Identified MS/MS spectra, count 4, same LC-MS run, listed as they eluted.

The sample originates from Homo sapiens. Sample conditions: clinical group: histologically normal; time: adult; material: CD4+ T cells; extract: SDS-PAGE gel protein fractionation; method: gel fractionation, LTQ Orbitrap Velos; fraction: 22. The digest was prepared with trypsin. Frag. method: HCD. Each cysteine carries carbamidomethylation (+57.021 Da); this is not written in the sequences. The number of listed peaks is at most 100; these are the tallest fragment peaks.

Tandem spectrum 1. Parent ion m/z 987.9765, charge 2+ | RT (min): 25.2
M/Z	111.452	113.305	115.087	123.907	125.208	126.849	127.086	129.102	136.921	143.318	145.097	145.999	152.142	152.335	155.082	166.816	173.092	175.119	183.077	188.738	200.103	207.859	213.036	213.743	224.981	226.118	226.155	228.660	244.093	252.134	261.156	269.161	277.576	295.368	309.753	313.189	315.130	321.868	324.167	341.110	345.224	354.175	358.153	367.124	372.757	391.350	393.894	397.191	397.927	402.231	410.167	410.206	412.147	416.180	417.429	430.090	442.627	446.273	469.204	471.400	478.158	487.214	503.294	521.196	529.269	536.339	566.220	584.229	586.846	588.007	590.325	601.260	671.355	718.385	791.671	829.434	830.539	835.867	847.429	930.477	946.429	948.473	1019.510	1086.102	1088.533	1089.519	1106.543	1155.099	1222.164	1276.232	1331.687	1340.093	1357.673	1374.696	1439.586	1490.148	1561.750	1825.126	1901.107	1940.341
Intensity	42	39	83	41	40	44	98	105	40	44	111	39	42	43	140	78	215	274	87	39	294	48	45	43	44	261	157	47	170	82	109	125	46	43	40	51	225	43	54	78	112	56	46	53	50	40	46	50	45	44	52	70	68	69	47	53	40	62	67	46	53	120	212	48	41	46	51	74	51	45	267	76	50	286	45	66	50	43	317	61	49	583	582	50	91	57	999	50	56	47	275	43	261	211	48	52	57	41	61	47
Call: ATAQDNPK(carb)SATEQSGTGIR (prob. 99%)
Assignments: 145.10 -> a2, 155.08 -> b2-H2O, 173.09 -> b2, 175.12 -> y1, 200.10 -> internal AQ, 226.12 -> b3-H2O, 244.09 -> internal QD, 269.16 -> internal PK(carb), 315.13 -> internal AQD, 345.22 -> y3, 354.18 -> b4-H2O, 416.18 -> internal TAQD, 446.27 -> y4, 469.20 -> b5-H2O, 487.21 -> b5, 503.29 -> y5, 584.23 -> b6-NH3, 590.33 -> y6, 601.26 -> b6, 718.39 -> y7, 835.87 -> b17-NH3++, 847.43 -> y8, 948.47 -> y9, 1019.51 -> y10, 1088.53 -> y11-H2O, 1089.52 -> y11-NH3, 1106.54 -> y11, 1357.67 -> y13-NH3, 1374.70 -> y13

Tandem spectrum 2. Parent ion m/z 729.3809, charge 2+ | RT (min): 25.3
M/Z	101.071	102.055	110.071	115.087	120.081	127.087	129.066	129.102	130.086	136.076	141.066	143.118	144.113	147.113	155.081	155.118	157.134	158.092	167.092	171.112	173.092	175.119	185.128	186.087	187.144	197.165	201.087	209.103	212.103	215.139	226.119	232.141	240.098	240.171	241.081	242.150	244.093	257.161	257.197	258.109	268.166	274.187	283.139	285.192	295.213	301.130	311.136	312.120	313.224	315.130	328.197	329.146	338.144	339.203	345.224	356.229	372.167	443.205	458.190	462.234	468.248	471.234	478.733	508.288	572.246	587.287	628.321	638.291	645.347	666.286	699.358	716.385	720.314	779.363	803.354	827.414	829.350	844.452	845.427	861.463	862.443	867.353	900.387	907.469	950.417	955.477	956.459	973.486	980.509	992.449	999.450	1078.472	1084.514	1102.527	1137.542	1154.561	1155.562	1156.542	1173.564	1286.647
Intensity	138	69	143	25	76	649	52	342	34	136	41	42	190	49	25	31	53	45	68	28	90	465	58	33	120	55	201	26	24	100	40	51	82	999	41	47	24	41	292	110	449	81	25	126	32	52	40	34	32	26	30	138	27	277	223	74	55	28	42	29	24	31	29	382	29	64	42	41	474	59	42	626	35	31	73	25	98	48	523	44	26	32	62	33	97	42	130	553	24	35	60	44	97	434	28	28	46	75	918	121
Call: (carb)-KLAEQEAHYAVR (prob. 99%)
Assignments: 101.07 -> Imm-Q, 102.06 -> Imm-E, 110.07 -> Imm-H, 136.08 -> Imm-Y, 143.12 -> internal AV-CO, 144.11 -> a1, 157.13 -> internal LA-CO, 158.09 -> y1-NH3, 171.11 -> internal AV, 173.09 -> internal AE-CO, 175.12 -> y1, 185.13 -> internal LA, 201.09 -> internal AE, 209.10 -> internal AH, 240.10 -> internal EQ-H2O, 257.16 -> y2-NH3, 257.20 -> a2, 258.11 -> internal EQ, 268.17 -> b2-NH3, 274.19 -> y2, 285.19 -> b2, 301.13 -> internal HY, 311.14 -> internal AEQ-H2O, 328.20 -> y3-NH3, 329.15 -> internal AEQ, 338.14 -> internal EAH, 339.20 -> b3-NH3, 345.22 -> y3, 356.23 -> b3, 372.17 -> internal AHY, 443.21 -> internal AHYA, 458.19 -> internal AEQE, 468.25 -> b4-NH3, 471.23 -> internal HYAV, 478.73 -> y8-NH3++, 508.29 -> y4, 587.29 -> y10++, 628.32 -> y5-NH3, 645.35 -> y5, 699.36 -> y6-NH3, 716.39 -> y6, 827.41 -> y7-H2O, 845.43 -> y7, 955.48 -> y8-H2O, 956.46 -> y8-NH3, 973.49 -> y8, 1084.51 -> y9-H2O, 1102.53 -> y9, 1155.56 -> y10-H2O, 1156.54 -> y10-NH3, 1173.56 -> y10, 1286.65 -> y11

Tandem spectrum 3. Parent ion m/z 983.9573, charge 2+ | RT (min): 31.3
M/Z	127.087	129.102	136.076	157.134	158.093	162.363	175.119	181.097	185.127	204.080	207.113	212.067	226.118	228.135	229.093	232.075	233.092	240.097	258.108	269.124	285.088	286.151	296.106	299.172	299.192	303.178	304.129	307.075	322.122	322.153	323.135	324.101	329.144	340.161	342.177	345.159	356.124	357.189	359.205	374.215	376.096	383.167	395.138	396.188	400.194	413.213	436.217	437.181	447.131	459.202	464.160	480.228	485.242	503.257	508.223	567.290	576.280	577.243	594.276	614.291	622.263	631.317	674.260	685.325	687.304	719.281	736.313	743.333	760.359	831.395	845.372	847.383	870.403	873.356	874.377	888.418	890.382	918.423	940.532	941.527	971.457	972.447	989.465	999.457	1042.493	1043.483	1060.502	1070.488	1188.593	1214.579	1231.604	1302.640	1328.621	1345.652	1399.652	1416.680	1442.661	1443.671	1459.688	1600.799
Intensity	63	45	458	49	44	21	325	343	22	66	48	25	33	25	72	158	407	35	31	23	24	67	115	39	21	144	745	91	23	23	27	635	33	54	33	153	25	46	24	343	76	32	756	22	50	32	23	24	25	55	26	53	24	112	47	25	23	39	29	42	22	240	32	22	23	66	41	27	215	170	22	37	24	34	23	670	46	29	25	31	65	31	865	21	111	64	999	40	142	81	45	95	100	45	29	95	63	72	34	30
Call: YCALNNK(carb)ATGAEQEAQR (prob. 99%)
Assignments: 136.08 -> Imm-Y, 157.13 -> internal AL-CO, 158.09 -> y1-NH3, 175.12 -> y1, 185.13 -> internal AL, 204.08 -> internal CA-CO, 228.14 -> internal LN, 229.09 -> internal NN, 232.08 -> internal CA, 240.10 -> internal EQ-H2O, 258.11 -> internal EQ, 286.15 -> y2-NH3, 296.11 -> a2, 299.17 -> internal ALN, 303.18 -> y2, 324.10 -> b2, 329.14 -> internal AEQ, 342.18 -> internal LNN, 345.16 -> internal CAL, 357.19 -> y3-NH3, 374.22 -> y3, 395.14 -> b3, 400.19 -> internal NNK(carb), 413.21 -> internal ALNN, 459.20 -> internal CALN, 480.23 -> a4, 485.24 -> y4-H2O, 503.26 -> y4, 508.22 -> b4, 614.29 -> y5-NH3, 622.26 -> b5, 631.32 -> y5, 719.28 -> b6-NH3, 736.31 -> b6, 743.33 -> y6-NH3, 760.36 -> y6, 831.40 -> y7, 870.40 -> y8-H2O, 888.42 -> y8, 890.38 -> b7-NH3, 971.46 -> y9-H2O, 972.45 -> y9-NH3, 989.47 -> y9, 1042.49 -> y10-H2O, 1043.48 -> y10-NH3, 1060.50 -> y10, 1214.58 -> y11-NH3, 1231.60 -> y11, 1328.62 -> y12-NH3, 1345.65 -> y12, 1442.66 -> y13-NH3, 1443.67 -> y13-NH3 isotope, 1459.69 -> y13

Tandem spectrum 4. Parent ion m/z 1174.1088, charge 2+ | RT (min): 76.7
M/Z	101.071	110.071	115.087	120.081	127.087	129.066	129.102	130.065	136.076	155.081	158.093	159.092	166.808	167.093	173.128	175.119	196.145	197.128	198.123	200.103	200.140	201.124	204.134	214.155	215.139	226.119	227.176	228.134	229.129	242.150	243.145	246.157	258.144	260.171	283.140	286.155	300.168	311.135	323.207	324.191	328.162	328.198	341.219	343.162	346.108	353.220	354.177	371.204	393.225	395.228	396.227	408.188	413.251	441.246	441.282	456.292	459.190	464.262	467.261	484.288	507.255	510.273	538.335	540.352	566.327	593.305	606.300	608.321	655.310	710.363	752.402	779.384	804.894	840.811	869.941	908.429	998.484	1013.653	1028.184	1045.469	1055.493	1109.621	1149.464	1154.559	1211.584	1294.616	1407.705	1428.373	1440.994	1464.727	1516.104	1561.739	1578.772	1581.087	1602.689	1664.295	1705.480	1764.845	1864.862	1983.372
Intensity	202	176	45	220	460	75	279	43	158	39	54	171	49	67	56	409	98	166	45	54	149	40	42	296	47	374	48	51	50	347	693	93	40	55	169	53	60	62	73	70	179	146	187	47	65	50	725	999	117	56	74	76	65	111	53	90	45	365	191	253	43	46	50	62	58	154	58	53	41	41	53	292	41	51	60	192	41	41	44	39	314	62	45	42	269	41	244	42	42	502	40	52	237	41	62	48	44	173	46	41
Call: (carb)-AKQIVWNGPVGVFEWEAFAR (prob. 99%)
Assignments: 101.07 -> Imm-Q, 120.08 -> Imm-F, 127.09 -> internal GP-CO, 155.08 -> internal GP, 158.09 -> y1-NH3, 159.09 -> Imm-W, 175.12 -> y1, 197.13 -> internal PV, 214.16 -> internal QI-CO, 226.12 -> b2-NH3, 229.13 -> y2-NH3, 242.15 -> internal QI, 243.15 -> b2, 246.16 -> y2, 286.16 -> internal VW, 341.22 -> internal QIV, 353.22 -> internal PVGV, 354.18 -> b3-NH3, 371.20 -> b3, 393.23 -> y3, 456.29 -> a4, 464.26 -> y4, 467.26 -> b4-NH3, 484.29 -> b4, 566.33 -> b5-NH3, 593.31 -> y5, 606.30 -> y10++, 752.40 -> b6-NH3, 779.38 -> y6, 908.43 -> y7, 1055.49 -> y8, 1154.56 -> y9, 1211.58 -> y10, 1407.71 -> y12, 1464.73 -> y13, 1561.74 -> y14-NH3, 1578.77 -> y14, 1764.85 -> y15